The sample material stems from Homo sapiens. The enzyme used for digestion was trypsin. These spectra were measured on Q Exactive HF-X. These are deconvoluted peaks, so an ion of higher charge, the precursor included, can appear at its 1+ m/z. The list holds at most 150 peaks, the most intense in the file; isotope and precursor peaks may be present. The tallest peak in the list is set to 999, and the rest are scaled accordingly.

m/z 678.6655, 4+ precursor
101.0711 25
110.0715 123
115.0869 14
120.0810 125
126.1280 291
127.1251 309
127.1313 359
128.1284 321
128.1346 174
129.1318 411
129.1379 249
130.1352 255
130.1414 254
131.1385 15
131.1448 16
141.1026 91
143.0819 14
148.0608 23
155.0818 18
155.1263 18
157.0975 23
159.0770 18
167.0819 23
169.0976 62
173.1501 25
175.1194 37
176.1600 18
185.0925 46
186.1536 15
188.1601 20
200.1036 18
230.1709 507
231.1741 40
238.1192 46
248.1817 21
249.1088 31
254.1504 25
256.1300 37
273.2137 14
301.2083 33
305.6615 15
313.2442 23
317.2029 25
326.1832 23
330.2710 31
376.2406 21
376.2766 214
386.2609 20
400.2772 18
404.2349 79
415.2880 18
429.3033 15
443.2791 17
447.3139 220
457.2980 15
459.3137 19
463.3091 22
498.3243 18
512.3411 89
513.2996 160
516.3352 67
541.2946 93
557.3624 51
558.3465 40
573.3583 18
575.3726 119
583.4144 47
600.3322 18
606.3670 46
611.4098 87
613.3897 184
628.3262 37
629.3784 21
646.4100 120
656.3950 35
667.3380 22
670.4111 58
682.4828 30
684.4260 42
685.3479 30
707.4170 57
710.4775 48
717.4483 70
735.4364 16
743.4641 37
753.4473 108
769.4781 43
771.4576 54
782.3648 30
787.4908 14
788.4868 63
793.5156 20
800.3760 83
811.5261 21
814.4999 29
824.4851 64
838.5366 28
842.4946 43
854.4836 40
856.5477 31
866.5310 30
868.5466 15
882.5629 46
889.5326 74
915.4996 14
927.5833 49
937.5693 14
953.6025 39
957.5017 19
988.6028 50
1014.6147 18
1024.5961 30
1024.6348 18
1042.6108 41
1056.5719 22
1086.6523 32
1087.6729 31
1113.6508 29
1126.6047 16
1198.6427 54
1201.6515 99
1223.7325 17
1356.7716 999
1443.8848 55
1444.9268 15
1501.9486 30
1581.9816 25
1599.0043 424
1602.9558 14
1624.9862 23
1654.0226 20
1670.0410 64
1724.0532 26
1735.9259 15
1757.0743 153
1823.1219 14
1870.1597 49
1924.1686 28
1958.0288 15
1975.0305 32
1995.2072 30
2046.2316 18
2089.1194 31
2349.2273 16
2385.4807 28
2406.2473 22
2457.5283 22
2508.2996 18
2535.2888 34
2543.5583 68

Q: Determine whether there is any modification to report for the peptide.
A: Yes, the following: a TMT 6/10/11-plex tag on K5, a TMT 6/10/11-plex tag on K13 and a TMT 6/10/11-plex tag on K22.

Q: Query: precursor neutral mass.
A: Take the m/z, subtract 1.00728, multiply what remains by 4, and you get 2710.633 Da.

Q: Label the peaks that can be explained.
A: 376.2766 is y1+ +K[TMT6plex]; 447.3139 is y2+ +A; 575.3726 is y3+ +Q; 646.4100 is y4+ +A; 717.4483 is y5+ +A; 788.4868 is y6+ +A; 889.5326 is y7+ +T; 988.6028 is y8+ +V; 1087.6729 is y9+ +V; 1444.9268 is y10+ +K[TMT6plex]; 1501.9486 is y11+ +G; 1599.0043 is y12+ +P; 1670.0410 is y13+ +A; 1757.0743 is y14+ +S; 1870.1597 is y15+ +I; 1014.6147 is y17++ +GT; 2385.4807 is y18+ +K[TMT6plex]; 2543.5583 is y20+ +SA; 169.0976 is b2+ +AP; 256.1300 is b3+ +S; 684.4260 is b5+ +AK[TMT6plex]; 842.4946 is b7+ +GT; 1042.6108 is b9+ +IS; 1113.6508 is b10+ +A; 1624.9862 is b13+ +PGK[TMT6plex]; 1724.0532 is b14+ +V; 1823.1219 is b15+ +V; 1924.1686 is b16+ +T; 1995.2072 is b17+ +A; 429.3033 is y2-H2O+; 557.3624 is y3-H2O+; 558.3465 is y3-NH3+; 629.3784 is y4-NH3+; 771.4576 is y6-NH3+; 1581.9816 is y12-NH3+; 238.1192 is b3-H2O+; 824.4851 is b7-H2O+; 937.5693 is b8-H2O+; 1024.5961 is b9-H2O+; 513.2996 is b9-NH3++; 141.1026 is a2+; 814.4999 is a7+; 498.3243 is SAK[TMT6plex]-H2O internal; 512.3411 is PGK[TMT6plex] internal; 516.3352 is SAK[TMT6plex] internal; 573.3583 is SAK[TMT6plex]G internal; 611.4098 is PGK[TMT6plex]V internal; 613.3897 is PSAK[TMT6plex] internal; 670.4111 is PSAK[TMT6plex]G internal; 710.4775 is PGK[TMT6plex]VV internal; 811.5261 is PGK[TMT6plex]VVT internal; 101.0711 is imm Q; 230.1709 is whole tag; 126.1280 is reporter ion; 127.1251 is reporter ion; 127.1313 is reporter ion; 128.1284 is reporter ion; 128.1346 is reporter ion; 129.1318 is reporter ion; 129.1379 is reporter ion; 130.1352 is reporter ion; 130.1414 is reporter ion; 131.1385 is reporter ion; 131.1448 is reporter ion; 231.1741 is whole tag isotope

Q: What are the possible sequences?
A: APSAK[TMT6plex]GTISAPGK[TMT6plex]VVTAAAQAK[TMT6plex] (99%)

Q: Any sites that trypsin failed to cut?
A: Yes; the enzyme missed 2, after K5 and K13.